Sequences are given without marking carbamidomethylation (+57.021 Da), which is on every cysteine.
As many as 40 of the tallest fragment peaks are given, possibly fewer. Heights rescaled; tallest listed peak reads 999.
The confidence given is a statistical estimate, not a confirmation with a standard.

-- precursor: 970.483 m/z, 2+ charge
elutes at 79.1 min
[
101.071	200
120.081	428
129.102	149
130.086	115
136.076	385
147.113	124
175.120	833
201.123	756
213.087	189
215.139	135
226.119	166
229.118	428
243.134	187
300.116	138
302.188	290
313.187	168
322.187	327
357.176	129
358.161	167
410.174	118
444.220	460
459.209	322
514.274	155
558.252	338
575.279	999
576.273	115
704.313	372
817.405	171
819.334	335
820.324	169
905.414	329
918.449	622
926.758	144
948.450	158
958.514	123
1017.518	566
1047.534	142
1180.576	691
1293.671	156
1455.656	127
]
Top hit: DLETSTLYVTLEPSSER
Est. probability: 0.99
Modified residues: none; Chemical formula: C83H134N20O33; Calculated monoisotopic mass: 1938.9422 Da; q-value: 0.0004; Source protein: CMP/dCMP-type deaminase domain-containing protein (PHATRDRAFT_46623, B7G1W7); Residues: 182-198; Protein's organism: Phaeodactylum tricornutum; Neutral mass: 1938.951 Da; Order not shown by the fragments: D1-L2, S5-T6, P13-E16
Peak labels: 575.279: y5, 175.120: y1, 201.123: a2, 1180.576: y10, 918.449: y8, 1017.518: y9, 229.118: b2, 136.076: imm. Y, 704.313: y6, 558.252: y5-NH3, 905.414: b8-H2O, 459.209: b4, 243.134: int LE, 817.405: y7, 358.161: b3, 1293.671: y11, 215.139: int TL

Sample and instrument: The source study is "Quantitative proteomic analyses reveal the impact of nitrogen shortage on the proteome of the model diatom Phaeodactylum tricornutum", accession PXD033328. Organism: Phaeodactylum tricornutum. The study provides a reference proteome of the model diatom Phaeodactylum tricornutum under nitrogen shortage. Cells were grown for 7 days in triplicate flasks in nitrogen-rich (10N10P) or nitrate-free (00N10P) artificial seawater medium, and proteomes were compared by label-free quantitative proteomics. Sample conditions: strain: Pt1 CCMP2561; material: cells; time: 7 days. Digestion enzyme: trypsin. Instrument used: Q Exactive HF. Fragmentation used: HCD.